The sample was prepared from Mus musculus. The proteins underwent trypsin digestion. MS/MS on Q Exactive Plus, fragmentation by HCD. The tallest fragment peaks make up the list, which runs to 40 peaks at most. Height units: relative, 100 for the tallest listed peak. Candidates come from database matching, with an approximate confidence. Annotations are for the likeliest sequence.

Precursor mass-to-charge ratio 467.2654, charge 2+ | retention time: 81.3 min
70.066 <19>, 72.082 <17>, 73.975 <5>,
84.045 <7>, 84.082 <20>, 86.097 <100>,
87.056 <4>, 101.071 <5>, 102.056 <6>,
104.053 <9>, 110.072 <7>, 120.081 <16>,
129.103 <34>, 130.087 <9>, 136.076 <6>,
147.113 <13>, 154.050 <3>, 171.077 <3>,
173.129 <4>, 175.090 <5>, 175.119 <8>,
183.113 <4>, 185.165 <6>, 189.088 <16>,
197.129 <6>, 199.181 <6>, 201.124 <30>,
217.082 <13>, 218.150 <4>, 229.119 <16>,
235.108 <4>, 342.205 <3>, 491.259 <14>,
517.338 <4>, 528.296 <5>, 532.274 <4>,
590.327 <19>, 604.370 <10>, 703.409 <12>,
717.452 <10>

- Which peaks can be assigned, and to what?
  147.113 = y(1)+ +K, 218.150 = y(2)+ +A, 517.338 = y(5)+ +SVL, 604.370 = y(6)+ +S, 717.452 = y(7)+ +I, 217.082 = b(2)+ +SE, 129.103 = y(1)-H2O+, 130.087 = y(1)-NH3+, 201.124 = y(2)-NH3+, 189.088 = a(2)+, 72.082 = V immonium, 84.045 = E-H2O immonium, 84.082 = K-NH3 immonium, 86.097 = L/I immonium, 102.056 = E immonium

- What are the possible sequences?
  SEISSVLAK - probable

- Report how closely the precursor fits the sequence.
  Using the theoretical m/z of 467.2662, one obtains an error of -1.7 ppm.